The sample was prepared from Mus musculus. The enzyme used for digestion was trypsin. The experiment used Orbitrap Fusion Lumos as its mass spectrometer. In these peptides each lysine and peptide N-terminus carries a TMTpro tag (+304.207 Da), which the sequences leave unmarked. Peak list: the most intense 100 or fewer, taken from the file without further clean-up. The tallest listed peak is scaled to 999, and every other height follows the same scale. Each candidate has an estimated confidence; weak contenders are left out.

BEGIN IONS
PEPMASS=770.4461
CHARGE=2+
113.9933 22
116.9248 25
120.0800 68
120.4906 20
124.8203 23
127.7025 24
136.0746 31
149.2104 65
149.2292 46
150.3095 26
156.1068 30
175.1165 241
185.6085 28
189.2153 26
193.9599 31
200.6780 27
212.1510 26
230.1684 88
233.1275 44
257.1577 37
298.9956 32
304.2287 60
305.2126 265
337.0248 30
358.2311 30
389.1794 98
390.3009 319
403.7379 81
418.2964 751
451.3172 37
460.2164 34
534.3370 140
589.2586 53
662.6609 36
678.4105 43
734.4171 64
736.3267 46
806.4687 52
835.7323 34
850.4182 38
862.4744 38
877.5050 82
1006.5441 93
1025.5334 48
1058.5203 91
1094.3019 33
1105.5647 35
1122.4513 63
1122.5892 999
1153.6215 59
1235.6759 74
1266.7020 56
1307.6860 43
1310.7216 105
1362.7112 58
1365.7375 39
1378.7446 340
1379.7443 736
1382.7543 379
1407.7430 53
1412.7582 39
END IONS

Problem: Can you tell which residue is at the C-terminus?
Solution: Arginine, R.

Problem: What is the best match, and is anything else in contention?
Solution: LPYQAEFLVR
How sure: very high
Also possible: none in contention

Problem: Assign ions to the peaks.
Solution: 120.0800: F immonium | 136.0746: Y immonium | 175.1165: y_1 | 257.1577: y_2-NH3 | 305.2126: intact tag | 389.1794: int. PYQ | 390.3009: a_1 | 418.2964: b_1 | 460.2164: int. PYQA | 534.3370: y_4 | 589.2586: int. PYQAE | 678.4105: b_3 | 734.4171: y_6 | 736.3267: int. PYQAEF | 806.4687: b_4 | 862.4744: y_7 | 877.5050: b_5 | 1006.5441: b_6 | 1025.5334: y_8 | 1105.5647: y_9-NH3 | 1122.5892: y_9 | 1153.6215: b_7 | 1266.7020: b_8

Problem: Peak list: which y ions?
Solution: y1, y4, y6, y7, y8 and y9.

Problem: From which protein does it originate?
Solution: Alpha-sarcoglycan (Sgca, P82350), residues 132 to 141.